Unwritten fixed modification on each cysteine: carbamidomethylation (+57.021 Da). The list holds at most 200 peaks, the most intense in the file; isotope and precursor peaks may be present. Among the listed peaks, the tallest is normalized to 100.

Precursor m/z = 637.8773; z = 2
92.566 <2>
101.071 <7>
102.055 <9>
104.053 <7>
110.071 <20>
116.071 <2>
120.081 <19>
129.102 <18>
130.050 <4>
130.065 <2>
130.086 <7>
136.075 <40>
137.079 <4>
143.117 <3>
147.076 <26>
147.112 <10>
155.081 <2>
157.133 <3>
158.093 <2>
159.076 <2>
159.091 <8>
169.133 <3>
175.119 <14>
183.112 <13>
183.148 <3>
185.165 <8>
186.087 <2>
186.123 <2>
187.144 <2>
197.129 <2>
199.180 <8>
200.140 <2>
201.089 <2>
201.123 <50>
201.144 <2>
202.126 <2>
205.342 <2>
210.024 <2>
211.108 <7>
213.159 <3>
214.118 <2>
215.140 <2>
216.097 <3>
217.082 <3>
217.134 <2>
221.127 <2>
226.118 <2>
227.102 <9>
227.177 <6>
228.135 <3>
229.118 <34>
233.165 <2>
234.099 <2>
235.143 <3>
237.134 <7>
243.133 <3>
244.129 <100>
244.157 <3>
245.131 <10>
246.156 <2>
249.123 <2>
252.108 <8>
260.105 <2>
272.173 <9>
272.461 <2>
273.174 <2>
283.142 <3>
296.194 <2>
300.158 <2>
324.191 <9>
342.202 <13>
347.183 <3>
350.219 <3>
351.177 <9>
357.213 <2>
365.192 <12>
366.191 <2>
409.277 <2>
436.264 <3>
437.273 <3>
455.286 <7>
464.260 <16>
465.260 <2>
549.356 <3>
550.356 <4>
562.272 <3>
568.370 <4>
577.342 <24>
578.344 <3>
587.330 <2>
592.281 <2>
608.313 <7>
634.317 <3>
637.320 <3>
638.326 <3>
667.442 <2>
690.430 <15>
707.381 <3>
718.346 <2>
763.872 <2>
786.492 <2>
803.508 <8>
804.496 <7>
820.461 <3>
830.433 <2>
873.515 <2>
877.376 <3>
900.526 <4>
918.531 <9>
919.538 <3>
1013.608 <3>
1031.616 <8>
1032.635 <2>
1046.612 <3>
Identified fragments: 101.071 imm Q; 102.055 a1; 110.071 imm H; 130.050 y1-NH3; 147.076 y1; 185.165 VL-CO internal; 199.180 LL-CO internal; 200.140 NL-CO internal; 201.123 a2; 202.126 a2 isotope; 211.108 b2-H2O; 213.159 VL internal; 226.118 y2-H2O; 227.102 y2-NH3; 227.177 LL internal; 228.135 NL internal; 229.118 b2; 237.134 VH internal; 244.129 y2; 245.131 y2 isotope; 252.108 HN internal; 324.191 b3-H2O; 342.202 b3; 350.219 LVH internal; 351.177 VHN internal; 357.213 y3; 365.192 HNL internal; 437.273 b4-H2O; 455.286 b4; 464.260 LVHN internal; 465.260 LVHN internal isotope; 550.356 b5-H2O; 568.370 b5; 608.313 y5; 667.442 b6; 707.381 y6; 786.492 b7-H2O; 804.496 b7; 820.461 y7; 900.526 b8-H2O; 918.531 b8; 919.538 b8 isotope; 1013.608 b9-H2O; 1031.616 b9
Best match: EVLLLVHNLPQ [99%]
Chemical formula: C59H99N15O16; Bonds covered: 9 of 10; Cleavage: one end was not made by the enzyme

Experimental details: Sample details: organism: human gut metagenome; material: feces; clinical group: healthy; extract: protein fraction from sequential DNA/RNA/protein extraction, in-gel tryptic digest. Enzymatic digestion was performed using trypsin. Run on Q Exactive HF.